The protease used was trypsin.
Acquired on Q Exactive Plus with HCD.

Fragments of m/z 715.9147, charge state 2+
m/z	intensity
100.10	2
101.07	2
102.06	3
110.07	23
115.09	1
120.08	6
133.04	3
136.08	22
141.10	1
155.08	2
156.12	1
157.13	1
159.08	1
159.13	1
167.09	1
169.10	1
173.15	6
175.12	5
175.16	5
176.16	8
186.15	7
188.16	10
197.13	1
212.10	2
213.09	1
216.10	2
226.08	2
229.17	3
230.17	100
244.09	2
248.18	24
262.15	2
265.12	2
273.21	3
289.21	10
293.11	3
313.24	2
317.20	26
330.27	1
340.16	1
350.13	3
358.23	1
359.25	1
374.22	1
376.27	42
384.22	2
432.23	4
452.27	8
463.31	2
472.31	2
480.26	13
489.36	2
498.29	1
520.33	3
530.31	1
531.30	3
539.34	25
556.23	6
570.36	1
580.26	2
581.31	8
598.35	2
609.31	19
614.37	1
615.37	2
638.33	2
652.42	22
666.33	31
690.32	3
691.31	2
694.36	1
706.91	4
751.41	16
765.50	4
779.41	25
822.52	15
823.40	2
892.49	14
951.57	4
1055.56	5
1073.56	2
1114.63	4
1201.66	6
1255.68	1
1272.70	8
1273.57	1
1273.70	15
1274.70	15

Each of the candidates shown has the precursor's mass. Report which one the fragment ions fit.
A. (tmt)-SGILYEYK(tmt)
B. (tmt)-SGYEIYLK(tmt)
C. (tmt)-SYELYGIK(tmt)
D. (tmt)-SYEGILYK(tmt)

D - (tmt)-SYEGILYK(tmt).

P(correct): 0.99
Peak annotations:
y(1)	376.27
y(2)	539.34
y(3)	652.42
y(4)	765.50
y(5)	822.52
y(6)	951.57
y(7)	1114.63
b(1)	317.20
b(2)	480.26
b(3)	609.31
b(4)	666.33
b(5)	779.41
b(6)	892.49
b(7)	1055.56
y(1)-NH3	359.25
a(1)	289.21
a(2)	452.27
a(3)	581.31
a(4)	638.33
a(5)	751.41
precursor-H2O 2+	706.91
internal YE-CO	265.12
internal YE	293.11
internal YEG	350.13
immonium E	102.06
immonium Y	136.08
intact tag	230.17